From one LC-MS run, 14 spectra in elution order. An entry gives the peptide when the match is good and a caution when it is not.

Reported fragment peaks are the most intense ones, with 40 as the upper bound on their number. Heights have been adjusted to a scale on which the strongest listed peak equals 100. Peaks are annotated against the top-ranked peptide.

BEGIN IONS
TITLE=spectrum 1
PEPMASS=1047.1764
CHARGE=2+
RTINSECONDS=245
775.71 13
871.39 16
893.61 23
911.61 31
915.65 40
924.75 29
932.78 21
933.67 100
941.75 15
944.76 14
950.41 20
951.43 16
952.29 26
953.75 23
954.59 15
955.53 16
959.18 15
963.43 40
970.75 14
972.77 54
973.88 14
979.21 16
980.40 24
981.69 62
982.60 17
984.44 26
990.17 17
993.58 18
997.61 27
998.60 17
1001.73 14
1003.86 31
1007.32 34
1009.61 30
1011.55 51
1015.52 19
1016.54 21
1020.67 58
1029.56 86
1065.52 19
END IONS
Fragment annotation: nothing assigned
Top hit: unassigned

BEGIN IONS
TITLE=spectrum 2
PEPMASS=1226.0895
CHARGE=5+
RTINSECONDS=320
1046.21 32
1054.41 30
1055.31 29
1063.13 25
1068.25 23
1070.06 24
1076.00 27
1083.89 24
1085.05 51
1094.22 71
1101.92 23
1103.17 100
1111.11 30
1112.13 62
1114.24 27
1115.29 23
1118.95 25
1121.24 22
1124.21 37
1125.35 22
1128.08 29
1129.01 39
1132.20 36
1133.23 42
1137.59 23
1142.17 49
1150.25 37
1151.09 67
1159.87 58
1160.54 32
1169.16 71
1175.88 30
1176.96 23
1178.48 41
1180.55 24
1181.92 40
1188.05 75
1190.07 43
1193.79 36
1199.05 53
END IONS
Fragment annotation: nothing assigned
Top hit: unknown

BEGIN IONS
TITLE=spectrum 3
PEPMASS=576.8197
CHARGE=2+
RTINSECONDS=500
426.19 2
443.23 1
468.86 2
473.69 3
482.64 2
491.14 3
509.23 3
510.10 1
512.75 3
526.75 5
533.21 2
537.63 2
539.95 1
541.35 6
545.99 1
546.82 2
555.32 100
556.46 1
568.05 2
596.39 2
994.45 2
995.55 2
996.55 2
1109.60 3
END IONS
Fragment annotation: nothing assigned
Top hit: unknown

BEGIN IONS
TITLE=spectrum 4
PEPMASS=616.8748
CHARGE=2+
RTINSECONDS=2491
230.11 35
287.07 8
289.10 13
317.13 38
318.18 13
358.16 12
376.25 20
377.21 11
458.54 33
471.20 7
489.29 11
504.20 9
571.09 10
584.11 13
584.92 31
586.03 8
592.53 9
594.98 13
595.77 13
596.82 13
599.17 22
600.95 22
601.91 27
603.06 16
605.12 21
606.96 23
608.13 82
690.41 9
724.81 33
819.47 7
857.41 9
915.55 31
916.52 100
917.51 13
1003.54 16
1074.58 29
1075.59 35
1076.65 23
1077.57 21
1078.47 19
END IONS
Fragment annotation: nothing assigned
Top hit: unassigned

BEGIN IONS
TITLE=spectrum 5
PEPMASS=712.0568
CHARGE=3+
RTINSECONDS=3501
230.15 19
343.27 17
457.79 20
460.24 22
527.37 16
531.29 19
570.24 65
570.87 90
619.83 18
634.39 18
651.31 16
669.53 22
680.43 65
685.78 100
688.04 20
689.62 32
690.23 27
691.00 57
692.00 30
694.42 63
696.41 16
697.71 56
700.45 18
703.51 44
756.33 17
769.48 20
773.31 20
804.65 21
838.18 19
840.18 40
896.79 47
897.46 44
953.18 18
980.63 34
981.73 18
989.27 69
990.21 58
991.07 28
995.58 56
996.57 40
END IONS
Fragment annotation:
y4 460.24
y8^2 457.79
y10^2 +PQ 570.24
y15^2 804.65
y16^2 +A 840.18
y17^2 +I 896.79
b1 +[TMT6plex]-L 343.27
b3 +IA 527.37
b6 +GQG 769.48
b8 +PE 995.58
b14^2 838.18
b17^2 +PTS 980.63
b8 13C 996.57
Top hit: [TMT6plex]-LIAGQGPEPQPSNRPTSR, probability 0.98
Molecular formula: C88[13C]4H153N28[15N]O29; Mass error: -0.4 ppm; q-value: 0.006; Source protein: Crystallin beta-gamma domain containing 2 (Crybg2, A0A2I3BQG2)

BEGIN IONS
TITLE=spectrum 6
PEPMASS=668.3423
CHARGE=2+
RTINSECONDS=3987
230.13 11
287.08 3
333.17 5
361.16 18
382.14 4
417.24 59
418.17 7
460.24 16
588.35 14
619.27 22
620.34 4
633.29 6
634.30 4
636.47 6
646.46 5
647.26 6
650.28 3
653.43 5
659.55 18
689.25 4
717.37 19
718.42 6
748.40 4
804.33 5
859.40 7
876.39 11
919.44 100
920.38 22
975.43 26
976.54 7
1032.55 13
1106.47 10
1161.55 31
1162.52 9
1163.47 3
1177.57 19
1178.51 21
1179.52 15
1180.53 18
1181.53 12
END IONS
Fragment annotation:
y3 +LER 417.24
y5 +SD 619.27
y6 +E 748.40
y7 +Q 876.39
y8 +V 975.43
b1 +[TMT6plex]-M 361.16
b2 +V 460.24
b3 +Q 588.35
b4 +E 717.37
b5 +S 804.33
b6 +D 919.44
b7 +L 1032.55
b8 +E 1161.55
y2-NH3 287.08
y7-NH3 859.40
a1 333.17
precursor-H2O^2 659.55
y3 13C 418.17
y5 13C 620.34
b4 13C 718.42
b6 13C 920.38
y8 13C 976.54
b8 13C 1162.52
Top hit: [TMT6plex]-MVQESDLER, probability 0.99
Molecular formula: C52[13C]4H95N14[15N]O20S; Mass error: -0.2 ppm; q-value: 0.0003; Source protein: Alpha-1,3/1,6-mannosyltransferase ALG2 (Alg2, Q9DBE8)

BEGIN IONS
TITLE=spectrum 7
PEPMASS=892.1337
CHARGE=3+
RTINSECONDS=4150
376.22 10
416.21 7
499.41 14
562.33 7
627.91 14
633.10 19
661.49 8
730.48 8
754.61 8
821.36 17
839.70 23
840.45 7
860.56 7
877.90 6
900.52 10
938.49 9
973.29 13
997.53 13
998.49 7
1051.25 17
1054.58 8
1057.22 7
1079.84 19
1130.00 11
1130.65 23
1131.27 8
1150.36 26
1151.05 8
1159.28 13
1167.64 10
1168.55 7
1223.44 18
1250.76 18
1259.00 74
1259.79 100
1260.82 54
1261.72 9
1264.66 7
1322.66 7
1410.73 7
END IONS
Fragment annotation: nothing assigned
Top hit: no reliable match

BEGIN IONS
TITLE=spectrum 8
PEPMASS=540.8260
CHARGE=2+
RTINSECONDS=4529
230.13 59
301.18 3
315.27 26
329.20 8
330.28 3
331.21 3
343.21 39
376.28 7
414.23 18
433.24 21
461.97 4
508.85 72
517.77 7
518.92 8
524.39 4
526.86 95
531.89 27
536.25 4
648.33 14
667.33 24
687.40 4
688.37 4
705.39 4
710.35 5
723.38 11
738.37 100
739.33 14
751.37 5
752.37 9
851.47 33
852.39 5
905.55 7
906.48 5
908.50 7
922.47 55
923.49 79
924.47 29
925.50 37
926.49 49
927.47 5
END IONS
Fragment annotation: nothing assigned
Top hit: unassigned

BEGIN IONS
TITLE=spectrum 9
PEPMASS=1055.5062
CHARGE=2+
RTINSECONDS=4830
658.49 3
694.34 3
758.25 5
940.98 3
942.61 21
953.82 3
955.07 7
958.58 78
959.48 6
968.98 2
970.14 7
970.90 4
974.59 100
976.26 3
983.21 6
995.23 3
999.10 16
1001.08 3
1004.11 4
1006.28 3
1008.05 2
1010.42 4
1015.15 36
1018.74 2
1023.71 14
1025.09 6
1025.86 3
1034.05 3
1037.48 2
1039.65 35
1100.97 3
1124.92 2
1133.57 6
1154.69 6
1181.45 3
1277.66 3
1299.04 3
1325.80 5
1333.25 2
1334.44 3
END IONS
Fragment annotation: nothing assigned
Top hit: no peptide assigned

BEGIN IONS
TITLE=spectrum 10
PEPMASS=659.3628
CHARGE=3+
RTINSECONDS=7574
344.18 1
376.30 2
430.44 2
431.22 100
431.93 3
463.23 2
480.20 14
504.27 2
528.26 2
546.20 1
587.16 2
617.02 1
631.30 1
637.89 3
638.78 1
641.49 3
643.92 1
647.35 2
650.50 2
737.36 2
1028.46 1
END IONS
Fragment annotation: nothing assigned
Top hit: unknown

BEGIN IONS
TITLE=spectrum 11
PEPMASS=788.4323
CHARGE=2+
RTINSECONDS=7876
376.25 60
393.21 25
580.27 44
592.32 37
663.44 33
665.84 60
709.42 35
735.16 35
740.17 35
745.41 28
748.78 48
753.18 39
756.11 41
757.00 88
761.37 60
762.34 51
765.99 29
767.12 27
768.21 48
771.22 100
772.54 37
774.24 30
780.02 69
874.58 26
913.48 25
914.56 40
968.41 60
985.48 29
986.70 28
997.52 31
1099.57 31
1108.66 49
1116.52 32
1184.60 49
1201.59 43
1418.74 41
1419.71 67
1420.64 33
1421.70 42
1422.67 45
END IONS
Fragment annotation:
y1 +K[TMT6plex] 376.25
y3 +GF 580.27
y4 +E 709.42
y6 +GF 913.48
b1 +[TMT6plex]-Y 393.21
b3 +AQ 592.32
b4 +A 663.44
Top hit: [TMT6plex]-YAQAGFEGFK[TMT6plex], probability 0.80

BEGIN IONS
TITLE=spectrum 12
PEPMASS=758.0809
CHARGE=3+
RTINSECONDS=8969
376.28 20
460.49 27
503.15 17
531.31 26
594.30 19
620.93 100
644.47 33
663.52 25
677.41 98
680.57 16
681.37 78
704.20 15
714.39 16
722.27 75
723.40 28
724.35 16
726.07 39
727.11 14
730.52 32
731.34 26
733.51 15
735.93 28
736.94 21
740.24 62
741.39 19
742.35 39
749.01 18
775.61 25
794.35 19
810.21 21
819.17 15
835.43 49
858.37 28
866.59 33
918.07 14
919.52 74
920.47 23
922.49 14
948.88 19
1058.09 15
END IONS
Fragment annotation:
y1 +K[TMT6plex] 376.28
y6 919.52
y6^2 460.49
y11^2 704.20
y14^2 +THA 858.37
b10^2 620.93
b11^2 +L 677.41
b12^2 +P 726.07
b13^2 +V 775.61
b14^2 +S 819.17
b16^2 +LM[Oxidation] 948.88
b6 or b15-H2O^2 866.59
y6 13C 920.47
Top hit: [TMT6plex]-VLDTHADSGDLPVSLM[Oxidation]K[TMT6plex], probability 0.65

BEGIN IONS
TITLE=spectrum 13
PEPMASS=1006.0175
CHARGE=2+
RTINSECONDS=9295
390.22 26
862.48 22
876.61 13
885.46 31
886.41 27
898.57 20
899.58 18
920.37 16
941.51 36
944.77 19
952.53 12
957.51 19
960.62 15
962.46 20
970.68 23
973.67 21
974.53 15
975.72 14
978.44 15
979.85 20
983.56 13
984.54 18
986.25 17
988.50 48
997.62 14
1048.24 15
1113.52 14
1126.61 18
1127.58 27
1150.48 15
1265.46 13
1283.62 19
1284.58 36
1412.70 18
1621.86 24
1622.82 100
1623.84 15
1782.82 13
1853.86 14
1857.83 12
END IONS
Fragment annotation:
y7 885.46
y9 +VE 1113.52
y11 +GL 1283.62
y14 +PIQ 1621.86
b1 +[TMT6plex]-C[Carbamidomethyl] 390.22
b6 898.57
b7 +V 997.62
b8 +E 1126.61
Top hit: [TMT6plex]-C[Carbamidomethyl]PIQGLVEGQSYQFR, probability 0.90
Molecular formula: C86[13C]4H140N23[15N]O26S; Mass error: +0.4 ppm; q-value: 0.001; Source protein: Myomesin-3 (Myom3, A2ABU4)

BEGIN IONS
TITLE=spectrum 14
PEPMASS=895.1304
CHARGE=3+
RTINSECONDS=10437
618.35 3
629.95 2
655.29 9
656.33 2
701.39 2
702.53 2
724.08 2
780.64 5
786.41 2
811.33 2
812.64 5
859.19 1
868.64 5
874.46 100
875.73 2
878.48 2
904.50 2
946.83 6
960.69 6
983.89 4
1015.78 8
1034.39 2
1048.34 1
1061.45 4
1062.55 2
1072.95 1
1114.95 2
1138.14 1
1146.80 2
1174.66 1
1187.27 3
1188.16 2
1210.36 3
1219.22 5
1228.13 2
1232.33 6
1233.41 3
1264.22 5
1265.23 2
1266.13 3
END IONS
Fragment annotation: nothing assigned
Top hit: not identified

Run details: Sample organism: Mus musculus. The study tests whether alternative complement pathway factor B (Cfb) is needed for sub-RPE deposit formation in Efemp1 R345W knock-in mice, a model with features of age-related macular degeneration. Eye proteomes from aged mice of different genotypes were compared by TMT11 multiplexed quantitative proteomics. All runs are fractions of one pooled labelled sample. The sample was digested using trypsin. How were the spectra acquired? On Orbitrap Fusion Lumos, using CID. The fragment scans are low resolution (about ±0.5 m/z).